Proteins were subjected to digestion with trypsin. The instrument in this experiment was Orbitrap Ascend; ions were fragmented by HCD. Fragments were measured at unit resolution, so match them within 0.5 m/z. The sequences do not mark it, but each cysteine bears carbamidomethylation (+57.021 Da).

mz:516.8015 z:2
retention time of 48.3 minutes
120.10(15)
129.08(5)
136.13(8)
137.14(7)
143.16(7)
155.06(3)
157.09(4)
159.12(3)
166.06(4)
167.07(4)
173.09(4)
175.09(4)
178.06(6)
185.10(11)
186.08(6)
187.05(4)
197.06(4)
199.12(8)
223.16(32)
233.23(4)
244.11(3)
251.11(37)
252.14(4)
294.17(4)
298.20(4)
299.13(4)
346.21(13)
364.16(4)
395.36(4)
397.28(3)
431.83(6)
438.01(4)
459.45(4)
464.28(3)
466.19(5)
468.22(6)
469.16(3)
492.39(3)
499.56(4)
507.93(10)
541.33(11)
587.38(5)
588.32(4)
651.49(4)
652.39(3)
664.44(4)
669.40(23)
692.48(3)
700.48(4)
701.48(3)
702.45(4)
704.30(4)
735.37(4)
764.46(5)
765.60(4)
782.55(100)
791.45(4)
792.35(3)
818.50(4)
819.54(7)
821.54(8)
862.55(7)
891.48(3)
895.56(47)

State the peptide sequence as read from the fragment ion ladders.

Converting the precursor at m/z 516.8015 (2+) to neutral mass gives 1031.588 Da.

y series, C-terminal residue first, counted from water plus a proton (19.018):
y 185.10: +166.08 = a stretch of undetermined residues
y 298.20: +113.10 = L/I
y 541.33: +243.13 = possibly D + K/Q, or E + N, or G + W, or R + S
y 669.40: +128.07 = K/Q
y 782.55: +113.15 = L/I
y 895.56: +113.01 = L/I
Delta mass, final y ion to intact peptide (MH+): 137.04 = H

b series, N-terminal residue first, counted from a proton (1.007):
b2 251.11: +250.10 = possibly H + L/I, or S + Y
b3 364.16: +113.05 = L/I
b4 492.39: +128.23 = K/Q
b6 735.37: +242.98 = possibly D + K/Q, or E + N, or G + W, or R + S
Delta mass, final b ion to full peptide (MH+ minus water): 279.22 = a stretch of undetermined residues

These steps get as far as HLL(K/Q)[242.98 Da]L[166.08 Da], leaving the gaps open. Each L may be isoleucine.

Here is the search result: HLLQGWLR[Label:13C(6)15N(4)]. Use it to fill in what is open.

242.98: GW, 243.101 by calculation
166.08: R[Label:13C(6)15N(4)], 166.109 by calculation
Total: 1031.590 Da calculated, 1031.588 Da from the precursor.

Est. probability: 99%
Marked peaks:
ion	m/z
y1	185.10
y2	298.20
y4	541.33
y5	669.40
y6	782.55
y7	895.56
b2	251.11
b3	364.16
b4	492.39
b6	735.37
b2-H2O	233.23
b3-H2O	346.21
a2	223.16
a4	464.28
precursor-H2O^2	507.93
W immonium	159.12